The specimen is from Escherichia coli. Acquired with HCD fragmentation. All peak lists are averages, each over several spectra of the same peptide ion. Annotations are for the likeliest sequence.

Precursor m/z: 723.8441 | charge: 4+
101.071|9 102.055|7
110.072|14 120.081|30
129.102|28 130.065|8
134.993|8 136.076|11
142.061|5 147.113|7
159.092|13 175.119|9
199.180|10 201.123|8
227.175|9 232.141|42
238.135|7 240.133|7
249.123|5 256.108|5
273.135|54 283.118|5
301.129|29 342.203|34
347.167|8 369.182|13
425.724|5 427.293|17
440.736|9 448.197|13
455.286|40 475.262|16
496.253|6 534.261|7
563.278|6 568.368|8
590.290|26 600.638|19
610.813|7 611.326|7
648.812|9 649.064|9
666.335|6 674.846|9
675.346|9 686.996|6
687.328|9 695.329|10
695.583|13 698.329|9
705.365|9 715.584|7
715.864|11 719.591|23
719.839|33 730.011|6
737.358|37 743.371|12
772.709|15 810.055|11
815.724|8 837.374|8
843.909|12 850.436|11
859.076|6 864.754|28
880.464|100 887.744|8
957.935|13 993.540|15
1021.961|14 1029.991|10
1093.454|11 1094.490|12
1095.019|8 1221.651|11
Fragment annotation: 101.071 is Q immonium, 102.055 is E immonium, 110.072 is H immonium, 120.081 is F immonium, 159.092 is y4+++, 175.119 is y1+, 201.123 is internal IS, 232.141 is y2+, 238.135 is y4++, 273.135 is a2+, 283.118 is b2-H2O+, 301.129 is b2+, 347.167 is y3+, 369.182 is y6++, 425.724 is y7++, 448.197 is b3+, 475.262 is y4+, 534.261 is internal FEKE, 590.290 is y5+, 600.638 is y15+++, 610.813 is y10++, 648.812 is y22++++, 649.064 is y22++++ iso1, 666.335 is y11-NH3++, 674.846 is y11++, 675.346 is y11++ iso1, 686.996 is y18+++, 687.328 is b5-H2O+, 695.329 is y23++++, 695.583 is y23++++ iso1, 719.591 is parent-NH3++++, 719.839 is parent-NH3++++ iso1, 730.011 is y19+++, 737.358 is y6+, 743.371 is y12++, 772.709 is y20+++, 815.724 is y21+++, 843.909 is y14++, 850.436 is y7+, 864.754 is y22+++, 887.744 is b22+++, 957.935 is b16++, 1021.961 is b17++, 1029.991 is y18++, 1093.454 is b9+
Possible sequences: {"NWFEKESGDISNHQIEQIFDKDGR": "99%"}
PTMs: none; Chemical formula: C126H186N36O43; Calculated monoisotopic mass: 2891.3474 Da; Cleavages seen: 19 of 23; Residues whose order the peaks leave open: S7-D9, S11-N12, I15-E16